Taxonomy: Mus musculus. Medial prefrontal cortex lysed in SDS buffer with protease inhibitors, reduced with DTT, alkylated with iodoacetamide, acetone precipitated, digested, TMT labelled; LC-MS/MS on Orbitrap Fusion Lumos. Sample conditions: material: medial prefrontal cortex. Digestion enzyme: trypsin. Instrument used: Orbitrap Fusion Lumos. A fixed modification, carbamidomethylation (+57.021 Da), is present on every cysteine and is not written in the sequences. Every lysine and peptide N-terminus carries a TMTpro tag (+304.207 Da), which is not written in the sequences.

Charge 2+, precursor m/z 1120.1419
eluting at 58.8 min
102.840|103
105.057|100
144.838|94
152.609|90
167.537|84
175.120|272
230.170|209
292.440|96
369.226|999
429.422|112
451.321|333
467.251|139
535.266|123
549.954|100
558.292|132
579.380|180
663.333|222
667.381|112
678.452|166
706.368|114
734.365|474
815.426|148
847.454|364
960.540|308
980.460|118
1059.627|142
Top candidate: DDGAAILVAVSNMVQK (confidence 0.99)
Modifications: only the fixed ones
Molecular formula: C85[13C]14H169N21[15N]4O30S
Monoisotopic mass: 2238.2539 Da
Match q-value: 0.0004
Protein match: NADH-ubiquinone oxidoreductase 75 kDa subunit, mitochondrial (Ndufs1, Q91VD9)
Location: 484-499
Taxon: Mus musculus
Measured neutral mass: 2238.269 Da
Order taken from the database: D1-D2, G3-A4, V8-M13
Peak labels: b5+ at 734.365, b6+ at 847.454, y1+ at 451.321, b7+ at 960.540, b4+ at 663.333, y2+ at 579.380, y3+ at 678.452, b2+ at 535.266, a5+ at 706.368